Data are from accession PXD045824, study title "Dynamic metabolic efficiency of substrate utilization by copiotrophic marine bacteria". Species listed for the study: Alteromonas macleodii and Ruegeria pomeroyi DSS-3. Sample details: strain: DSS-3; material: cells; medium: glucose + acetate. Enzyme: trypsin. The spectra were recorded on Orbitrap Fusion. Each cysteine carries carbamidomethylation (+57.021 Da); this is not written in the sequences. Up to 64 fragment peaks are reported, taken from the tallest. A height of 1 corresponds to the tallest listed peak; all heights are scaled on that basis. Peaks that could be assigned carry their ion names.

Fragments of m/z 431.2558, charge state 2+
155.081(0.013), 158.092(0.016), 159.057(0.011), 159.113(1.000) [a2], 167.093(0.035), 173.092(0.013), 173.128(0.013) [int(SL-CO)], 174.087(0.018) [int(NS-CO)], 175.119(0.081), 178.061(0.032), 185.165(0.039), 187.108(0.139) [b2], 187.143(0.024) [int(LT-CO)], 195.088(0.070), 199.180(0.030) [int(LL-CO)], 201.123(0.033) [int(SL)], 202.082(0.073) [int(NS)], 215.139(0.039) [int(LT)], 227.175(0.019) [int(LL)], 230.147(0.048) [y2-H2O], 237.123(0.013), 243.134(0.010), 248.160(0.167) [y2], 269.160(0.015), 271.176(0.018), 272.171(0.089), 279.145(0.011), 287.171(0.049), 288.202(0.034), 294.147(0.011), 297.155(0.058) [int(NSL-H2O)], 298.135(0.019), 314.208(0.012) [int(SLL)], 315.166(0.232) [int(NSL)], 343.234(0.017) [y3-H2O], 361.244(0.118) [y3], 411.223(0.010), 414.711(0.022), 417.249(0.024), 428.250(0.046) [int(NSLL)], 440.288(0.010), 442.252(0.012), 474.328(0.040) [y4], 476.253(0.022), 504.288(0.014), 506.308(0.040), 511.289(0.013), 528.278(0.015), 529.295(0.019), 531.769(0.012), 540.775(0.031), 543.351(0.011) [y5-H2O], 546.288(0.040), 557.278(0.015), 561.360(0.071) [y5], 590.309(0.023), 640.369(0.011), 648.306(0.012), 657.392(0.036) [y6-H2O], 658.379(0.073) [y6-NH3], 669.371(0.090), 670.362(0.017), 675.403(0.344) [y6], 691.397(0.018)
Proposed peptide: SVNSLLTK [very high]
Modified residues: none
Formula: C37H68N10O13
Mass error: +0.4 ppm
Intensity explained: 72%
Cleavages seen: 5 of 7
From protein: TRAP dicarboxylate transporter, DctP subunit (SPO3693, Q5LM71)
Protein positions: 195-202
Organism: Ruegeria pomeroyi
Residues whose order the peaks leave open: S1-V2, T7-K8